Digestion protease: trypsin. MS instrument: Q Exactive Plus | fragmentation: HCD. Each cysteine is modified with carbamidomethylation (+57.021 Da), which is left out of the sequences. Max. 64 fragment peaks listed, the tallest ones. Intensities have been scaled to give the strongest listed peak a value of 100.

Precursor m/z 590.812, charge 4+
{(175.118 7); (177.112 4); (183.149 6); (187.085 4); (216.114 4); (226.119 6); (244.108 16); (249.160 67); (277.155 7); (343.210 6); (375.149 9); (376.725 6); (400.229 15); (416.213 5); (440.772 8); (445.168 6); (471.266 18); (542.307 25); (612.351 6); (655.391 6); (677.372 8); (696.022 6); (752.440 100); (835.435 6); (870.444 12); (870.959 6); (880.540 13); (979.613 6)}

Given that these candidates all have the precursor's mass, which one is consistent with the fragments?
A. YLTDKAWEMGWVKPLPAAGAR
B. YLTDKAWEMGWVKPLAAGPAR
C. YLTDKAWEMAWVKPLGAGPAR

Selected: B, YLTDKAWEMGWVKPLAAGPAR. The matched b and y ions number 11 for A, 14 for B and 7 for C.

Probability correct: 99%
Marked peaks: 175.118 = y(1); 343.210 = y(3); 400.229 = y(4); 471.266 = y(5); 542.307 = y(6); 655.391 = y(7); 752.440 = y(8); 376.725 = y(8)²⁺; 880.540 = y(9); 440.772 = y(9)²⁺; 979.613 = y(10); 677.372 = y(13)²⁺; 870.444 = y(16)²⁺; 277.155 = b(2); 249.160 = a(2); 216.114 = int GW-CO; 226.119 = int AGP; 244.108 = int GW; 375.149 = int MGW; 416.213 = int TDKA